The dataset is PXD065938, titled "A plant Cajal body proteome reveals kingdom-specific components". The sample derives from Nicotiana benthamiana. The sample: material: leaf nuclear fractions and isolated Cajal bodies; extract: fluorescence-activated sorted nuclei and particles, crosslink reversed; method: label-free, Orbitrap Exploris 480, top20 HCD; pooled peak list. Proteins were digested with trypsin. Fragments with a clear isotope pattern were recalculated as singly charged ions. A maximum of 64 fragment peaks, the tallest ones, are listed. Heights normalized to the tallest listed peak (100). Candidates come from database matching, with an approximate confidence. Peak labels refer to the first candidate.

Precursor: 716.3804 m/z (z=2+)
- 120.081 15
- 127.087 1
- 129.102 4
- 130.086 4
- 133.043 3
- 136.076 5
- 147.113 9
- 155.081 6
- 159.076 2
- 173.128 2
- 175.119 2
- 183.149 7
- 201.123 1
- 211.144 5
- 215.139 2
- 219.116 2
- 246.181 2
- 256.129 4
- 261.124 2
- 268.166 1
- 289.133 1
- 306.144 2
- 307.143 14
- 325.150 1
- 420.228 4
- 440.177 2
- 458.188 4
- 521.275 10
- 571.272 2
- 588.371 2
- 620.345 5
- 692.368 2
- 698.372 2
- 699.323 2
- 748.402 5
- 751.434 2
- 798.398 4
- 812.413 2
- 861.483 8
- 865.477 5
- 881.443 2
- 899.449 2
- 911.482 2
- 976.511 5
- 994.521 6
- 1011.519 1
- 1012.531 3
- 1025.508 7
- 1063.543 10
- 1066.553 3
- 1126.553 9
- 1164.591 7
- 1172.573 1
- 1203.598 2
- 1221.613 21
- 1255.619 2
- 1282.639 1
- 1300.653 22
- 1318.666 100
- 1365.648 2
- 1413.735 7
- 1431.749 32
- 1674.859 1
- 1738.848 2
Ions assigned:
  1318.67 y12
  1431.75 precursor
  1300.65 y12-H2O
  1221.61 y11
  307.14 y2
  1063.54 y9
  521.28 y4
  147.11 y1
  861.48 y7
  1164.59 y10
  183.15 a2
  155.08 int PG
  994.52 b10-H2O
  976.51 y8
  211.14 b2
  748.40 y6
  620.35 y5
  420.23 y3
  256.13 int PGT
  458.19 int PGTSD
  129.10 y1-H2O
  130.09 y1-NH3
  133.04 imm C(cam)
  1012.53 b10
  159.08 int GT
  571.27 b6
  173.13 int VT-CO
  812.41 b8
  911.48 b9
  1203.60 y11-H2O
  215.14 int TL
  201.12 int VT
  289.13 y2-H2O
  127.09 int PG-CO
  268.17 b3
Possible sequences:
- IPGTSDLQVTLC[+57.0215]K | 99%
Mods: carbamidomethylation on C12
Molecular formula: C61H106N16O21S
Calculated monoisotopic mass: 1430.7439 Da
Error: +1.6 ppm
Matched intensity: 77%
Bond coverage: 12 of 12
Measured neutral mass: 1430.746 Da
Residues the ladder does not order: none